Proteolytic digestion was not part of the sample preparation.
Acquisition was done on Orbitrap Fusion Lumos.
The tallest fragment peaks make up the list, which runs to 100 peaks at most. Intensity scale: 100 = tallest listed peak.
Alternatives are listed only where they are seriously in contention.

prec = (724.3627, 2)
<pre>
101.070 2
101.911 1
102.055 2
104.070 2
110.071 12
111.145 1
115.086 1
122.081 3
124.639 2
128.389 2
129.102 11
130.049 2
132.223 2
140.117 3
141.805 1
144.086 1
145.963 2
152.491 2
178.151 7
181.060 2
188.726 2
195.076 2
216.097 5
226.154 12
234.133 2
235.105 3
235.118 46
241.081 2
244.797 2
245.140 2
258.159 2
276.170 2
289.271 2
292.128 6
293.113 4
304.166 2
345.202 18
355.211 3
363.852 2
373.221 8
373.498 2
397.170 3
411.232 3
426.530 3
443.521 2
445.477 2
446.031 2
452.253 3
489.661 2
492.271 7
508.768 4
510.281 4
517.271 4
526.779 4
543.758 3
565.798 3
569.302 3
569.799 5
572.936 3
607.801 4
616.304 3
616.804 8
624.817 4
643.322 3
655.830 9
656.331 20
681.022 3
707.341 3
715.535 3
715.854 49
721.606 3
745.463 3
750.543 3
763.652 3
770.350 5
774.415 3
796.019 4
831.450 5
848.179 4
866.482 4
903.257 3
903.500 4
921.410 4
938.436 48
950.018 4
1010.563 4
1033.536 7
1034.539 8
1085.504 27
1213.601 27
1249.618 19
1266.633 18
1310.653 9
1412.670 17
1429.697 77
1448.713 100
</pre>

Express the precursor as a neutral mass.
Computed: 1446.711 Da. Method: (m/z − 1.00728) × 2.

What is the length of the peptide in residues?
Number of residues: 13.

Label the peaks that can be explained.
y9+ 938.436 | b2+ 235.118 | y11+ 1213.601 | y10+ 1085.504 | b12-NH3+ 1249.618 | b3-H2O+ 345.202 | b12+ 1266.633 | internal PK 226.154 | immonium H 110.071 | y12++ 655.830 | y12+ 1310.653 | internal PKF 373.221 | b10-H2O+ iso1 1034.539 | b10-H2O+ 1033.536 | b4-H2O+ 492.271 | y2-H2O+ 292.128 | internal SQ 216.097 | b11++ 569.799 | y7+ 770.350 | b12-H2O++ 624.817 | b4+ 510.281 | y9-NH3+ 921.410 | b10-H2O++ 517.271 | y2-NH3+ 293.113 | internal PAGGK 411.232 | y3+ 397.170 | internal KF 276.170 | immonium Q 101.070

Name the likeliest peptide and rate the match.
HPKFPAGGKMSQY (firm)

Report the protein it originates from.
NADH-cytochrome b5 reductase 3 (CYB5R3, P00387, Homo sapiens), residues 118 to 130.